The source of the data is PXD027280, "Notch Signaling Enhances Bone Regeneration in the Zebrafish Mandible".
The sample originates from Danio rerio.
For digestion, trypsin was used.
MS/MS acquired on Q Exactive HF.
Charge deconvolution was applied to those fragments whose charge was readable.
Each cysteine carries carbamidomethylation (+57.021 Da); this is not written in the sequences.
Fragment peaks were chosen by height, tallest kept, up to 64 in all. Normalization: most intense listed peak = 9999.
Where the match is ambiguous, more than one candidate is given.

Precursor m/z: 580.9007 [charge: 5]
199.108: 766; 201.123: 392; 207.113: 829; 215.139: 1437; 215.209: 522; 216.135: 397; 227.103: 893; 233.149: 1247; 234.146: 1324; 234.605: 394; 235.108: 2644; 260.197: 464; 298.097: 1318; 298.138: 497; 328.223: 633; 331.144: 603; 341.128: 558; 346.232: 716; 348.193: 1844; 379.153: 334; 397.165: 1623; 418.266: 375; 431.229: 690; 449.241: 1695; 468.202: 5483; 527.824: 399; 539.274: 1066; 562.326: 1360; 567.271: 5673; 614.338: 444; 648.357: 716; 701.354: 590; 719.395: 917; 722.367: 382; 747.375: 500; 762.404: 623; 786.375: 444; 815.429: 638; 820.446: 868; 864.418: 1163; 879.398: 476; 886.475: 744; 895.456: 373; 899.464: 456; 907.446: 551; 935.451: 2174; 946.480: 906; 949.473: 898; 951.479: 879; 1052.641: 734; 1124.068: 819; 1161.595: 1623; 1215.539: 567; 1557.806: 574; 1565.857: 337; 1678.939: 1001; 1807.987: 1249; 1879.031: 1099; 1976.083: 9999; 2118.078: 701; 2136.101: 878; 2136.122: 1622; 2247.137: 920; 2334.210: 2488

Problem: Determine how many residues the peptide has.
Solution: The peptide has 26 residues.

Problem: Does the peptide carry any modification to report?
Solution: None to report.

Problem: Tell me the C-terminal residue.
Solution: Lysine [K].

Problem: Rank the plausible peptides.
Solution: HCVAVPTCPAELLRPIHETATEAISK
Confidence: 0.99

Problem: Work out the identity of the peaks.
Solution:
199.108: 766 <int. PT>; 201.123: 392 <y4-NH3²⁺>; 207.113: 829 <?>; 215.139: 1437 <?>; 215.209: 522 <?>; 216.135: 397 <y2-H2O>; 227.103: 893 <?>; 233.149: 1247 <?>; 234.146: 1324 <y2>; 234.605: 394 <b4²⁺>; 235.108: 2644 <?>; 260.197: 464 <?>; 298.097: 1318 <b2>; 298.138: 497 <int. PAE>; 328.223: 633 <?>; 331.144: 603 <int. CVA>; 341.128: 558 <?>; 346.232: 716 <?>; 348.193: 1844 <?>; 379.153: 334 <b3-H2O>; 397.165: 1623 <b3>; 418.266: 375 <y4>; 431.229: 690 <?>; 449.241: 1695 <?>; 468.202: 5483 <b4>; 527.824: 399 <?>; 539.274: 1066 <a5>; 562.326: 1360 <?>; 567.271: 5673 <b5>; 614.338: 444 <?>; 648.357: 716 <y6>; 701.354: 590 <?>; 719.395: 917 <y7>; 722.367: 382 <?>; 747.375: 500 <?>; 762.404: 623 <?>; 786.375: 444 <?>; 815.429: 638 <?>; 820.446: 868 <y8>; 864.418: 1163 <?>; 879.398: 476 <?>; 886.475: 744 <?>; 895.456: 373 <?>; 899.464: 456 <b16-NH3²⁺>; 907.446: 551 <?>; 935.451: 2174 <?>; 946.480: 906 <?>; 949.473: 898 <y9>; 951.479: 879 <?>; 1052.641: 734 <?>; 1124.068: 819 <?>; 1161.595: 1623 <?>; 1215.539: 567 <?>; 1557.806: 574 <?>; 1565.857: 337 <y14>; 1678.939: 1001 <y15>; 1807.987: 1249 <y16>; 1879.031: 1099 <y17>; 1976.083: 9999 <y18>; 2118.078: 701 <?>; 2136.101: 878 <?>; 2136.122: 1622 <y19>; 2247.137: 920 <?>; 2334.210: 2488 <y21>

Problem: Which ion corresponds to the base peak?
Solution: m/z 1976.083: y18, the last 18 residues (PAELLRPIHETATEAISK), charge 1+.

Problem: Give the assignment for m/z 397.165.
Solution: m/z 397.165: b3, the first 3 residues (HCV), charge 1+.

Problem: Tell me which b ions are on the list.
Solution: b2, b3, b4 and b5.